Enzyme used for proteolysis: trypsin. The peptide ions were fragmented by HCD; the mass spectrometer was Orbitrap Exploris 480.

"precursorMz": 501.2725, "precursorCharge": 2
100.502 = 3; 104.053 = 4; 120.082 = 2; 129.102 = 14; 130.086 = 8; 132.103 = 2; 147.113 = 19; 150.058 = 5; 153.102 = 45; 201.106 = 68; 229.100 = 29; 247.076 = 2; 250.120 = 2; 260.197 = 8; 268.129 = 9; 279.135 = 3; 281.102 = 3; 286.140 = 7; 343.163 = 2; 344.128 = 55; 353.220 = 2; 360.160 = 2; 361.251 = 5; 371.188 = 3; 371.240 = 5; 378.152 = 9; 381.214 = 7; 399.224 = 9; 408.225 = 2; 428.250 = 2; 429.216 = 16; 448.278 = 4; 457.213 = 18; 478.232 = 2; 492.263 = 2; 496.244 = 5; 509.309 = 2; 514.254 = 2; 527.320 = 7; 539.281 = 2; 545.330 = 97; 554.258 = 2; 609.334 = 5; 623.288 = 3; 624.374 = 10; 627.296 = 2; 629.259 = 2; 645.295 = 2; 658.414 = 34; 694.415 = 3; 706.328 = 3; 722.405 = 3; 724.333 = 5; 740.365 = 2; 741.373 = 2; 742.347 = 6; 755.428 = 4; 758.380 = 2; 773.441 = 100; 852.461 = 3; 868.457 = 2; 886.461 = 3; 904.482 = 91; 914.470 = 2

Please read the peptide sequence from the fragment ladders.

The uncharged mass of the precursor at m/z 501.2725 (2+) is 1000.530 Da.

y ladder, read from the C-terminal end, beginning with water plus a proton (19.018):
y1 147.113: +128.095 = K
y2 260.197: +113.084 = L/I
y4 448.278: +188.081 = a gap, perhaps G + M, or S + T
y5 545.330: +97.052 = P
y6 658.414: +113.084 = L/I
y7 773.441: +115.027 = D
y8 904.482: +131.041 = M
From the end of the y ladder to the whole peptide (MH+): 97.06 = P

b fragments, read from the N-terminus, starting with one proton (1.007):
b2 229.100: +228.093 = a gap, perhaps D + L/I, or E + V, or M + P, or N + N
b3 344.128: +115.028 = D
b4 457.213: +113.085 = L/I
b? 742.347: +285.134 = a gap, perhaps E + R, or V + W
Delta (MH+ - H2O - last b): 241.18 = a gap, perhaps K + L/I

Putting the steps together: PMDLP<188.081>LK. This is not a full sequence. L = Leu or Ile.

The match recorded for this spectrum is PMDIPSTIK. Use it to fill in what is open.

- ST: calculated 188.080, observed 188.081
The peptide's calculated mass is 1000.526 Da.

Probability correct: 99%
Peak assignments: 773.441 y7 | 545.330 y5 | 904.482 y8 | 201.106 a2 | 344.128 b3 | 658.414 y6 | 229.100 b2 | 147.113 y1 | 457.213 b4 | 429.216 a4 | 129.102 y1-H2O | 399.224 internal IPST | 268.129 internal PST-H2O | 130.086 y1-NH3 | 260.197 y2 | 286.140 internal PST | 527.320 y5-H2O | 742.347 b7 | 724.333 b7-H2O | 448.278 y4 | 104.053 M immonium | 755.428 y7-H2O | 623.288 b6-H2O | 360.160 internal MDI | 492.263 parent-H2O++ | 247.076 internal MD